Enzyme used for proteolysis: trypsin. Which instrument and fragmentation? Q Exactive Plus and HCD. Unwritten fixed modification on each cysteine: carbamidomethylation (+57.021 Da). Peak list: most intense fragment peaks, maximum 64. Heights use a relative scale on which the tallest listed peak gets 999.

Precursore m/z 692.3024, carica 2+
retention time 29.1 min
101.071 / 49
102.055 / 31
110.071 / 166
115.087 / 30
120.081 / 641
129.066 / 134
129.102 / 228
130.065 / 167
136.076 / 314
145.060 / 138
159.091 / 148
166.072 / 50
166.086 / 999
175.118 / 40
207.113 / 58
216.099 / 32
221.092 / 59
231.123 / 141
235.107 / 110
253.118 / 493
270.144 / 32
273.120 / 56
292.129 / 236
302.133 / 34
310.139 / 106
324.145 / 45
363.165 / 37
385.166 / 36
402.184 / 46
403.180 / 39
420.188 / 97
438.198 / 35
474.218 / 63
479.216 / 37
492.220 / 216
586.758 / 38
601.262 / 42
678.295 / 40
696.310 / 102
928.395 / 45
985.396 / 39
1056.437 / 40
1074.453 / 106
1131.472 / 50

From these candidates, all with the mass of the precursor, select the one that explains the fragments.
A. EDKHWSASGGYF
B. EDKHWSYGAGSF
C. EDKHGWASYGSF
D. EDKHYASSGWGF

It is B, EDKHWSYGAGSF.

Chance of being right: 99%
Peak annotations:
mz,ion
101.071,GA-CO internal
102.055,a1
110.071,immonium H
120.081,immonium F
129.066,GA internal
136.076,immonium Y
145.060,GS internal
159.091,immonium W
166.086,y1
216.099,AGS internal
221.092,YG internal
235.107,y2-H2O
253.118,y2
273.120,GAGS internal
292.129,y3-H2O
310.139,y3
324.145,HW internal
363.165,y4-H2O
420.188,y5-H2O
438.198,y5
492.220,b4-H2O
601.262,y6
678.295,b5-H2O
696.310,b5
928.395,b7-H2O
1074.453,b9